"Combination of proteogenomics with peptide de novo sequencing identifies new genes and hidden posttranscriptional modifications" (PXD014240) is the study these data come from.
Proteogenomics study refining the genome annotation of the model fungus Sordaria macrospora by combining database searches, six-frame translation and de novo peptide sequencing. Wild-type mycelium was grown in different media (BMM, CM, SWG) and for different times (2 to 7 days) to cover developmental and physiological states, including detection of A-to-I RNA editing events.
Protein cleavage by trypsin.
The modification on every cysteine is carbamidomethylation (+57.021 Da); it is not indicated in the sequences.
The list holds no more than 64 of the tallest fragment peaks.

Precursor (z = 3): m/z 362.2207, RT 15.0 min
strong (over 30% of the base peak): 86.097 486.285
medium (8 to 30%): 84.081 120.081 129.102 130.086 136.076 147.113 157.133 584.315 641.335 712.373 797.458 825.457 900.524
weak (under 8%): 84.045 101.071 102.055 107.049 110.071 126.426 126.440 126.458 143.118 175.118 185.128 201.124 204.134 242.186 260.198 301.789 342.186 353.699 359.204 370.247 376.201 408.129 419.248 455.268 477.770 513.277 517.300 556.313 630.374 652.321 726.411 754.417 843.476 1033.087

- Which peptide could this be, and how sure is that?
  LANRIEQLK
ID confidence: high, 99%

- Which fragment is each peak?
  imm E-H2O at 84.045; imm K-NH3 at 84.081; imm L/I at 86.097; imm Q at 101.071; imm E at 102.055; y1-H2O at 129.102; y1-NH3 at 130.086; y1 at 147.113; a2 at 157.133; b2 at 185.128; y2-H2O at 242.186; y2 at 260.198; internal-ANR at 342.186; y3-H2O at 370.247; b4 at 455.268; y8-NH3²⁺ at 477.770; y8²⁺ at 486.285; internal-NRIE at 513.277; y4 at 517.300; a7 at 797.458; b7 at 825.457; y7 at 900.524

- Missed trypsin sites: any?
  1 missed, following R4.